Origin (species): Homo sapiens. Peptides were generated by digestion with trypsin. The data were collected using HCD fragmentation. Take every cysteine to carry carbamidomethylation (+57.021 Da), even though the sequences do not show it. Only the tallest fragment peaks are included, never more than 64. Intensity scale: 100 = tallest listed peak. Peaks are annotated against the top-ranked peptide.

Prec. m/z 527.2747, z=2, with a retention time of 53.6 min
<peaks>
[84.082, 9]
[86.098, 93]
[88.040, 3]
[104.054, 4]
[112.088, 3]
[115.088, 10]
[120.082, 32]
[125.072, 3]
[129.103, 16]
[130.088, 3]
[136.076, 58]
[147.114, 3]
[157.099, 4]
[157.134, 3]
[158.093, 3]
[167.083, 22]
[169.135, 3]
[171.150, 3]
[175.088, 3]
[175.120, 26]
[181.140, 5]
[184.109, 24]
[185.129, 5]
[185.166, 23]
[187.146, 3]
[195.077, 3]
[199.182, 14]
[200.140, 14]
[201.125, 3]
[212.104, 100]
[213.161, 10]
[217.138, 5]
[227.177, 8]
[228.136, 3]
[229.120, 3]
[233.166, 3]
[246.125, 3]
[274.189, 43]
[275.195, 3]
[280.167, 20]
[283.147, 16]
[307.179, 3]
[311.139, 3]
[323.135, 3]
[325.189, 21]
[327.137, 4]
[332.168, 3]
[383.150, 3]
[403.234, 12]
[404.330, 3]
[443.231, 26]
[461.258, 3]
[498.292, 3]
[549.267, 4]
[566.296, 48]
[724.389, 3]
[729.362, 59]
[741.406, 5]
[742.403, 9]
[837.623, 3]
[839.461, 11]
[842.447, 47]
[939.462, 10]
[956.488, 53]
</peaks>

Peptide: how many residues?
Its length is 8 residues.

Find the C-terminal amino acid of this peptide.
Arginine (R).

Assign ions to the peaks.
y1 +R (175.12), y2 +V (274.19), y3 +E (403.23), y4 +Y (566.30), y5 +Y (729.36), y6 +L (842.45), y7 +N (956.49), b2 +PN (212.10), b3 +L (325.19), y1-NH3 (158.09), y4-NH3 (549.27), y7-NH3 (939.46), b2-NH3 (195.08), b3-H2O (307.18), a2 (184.11), NL-CO internal (200.14), EV-CO internal (201.13), NL internal (228.14), EV internal (229.12), YY internal (327.14), immonium L/I (86.10), immonium R-NH3 (112.09), immonium Y (136.08)

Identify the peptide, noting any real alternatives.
{"PNLYYEVR": "99%"}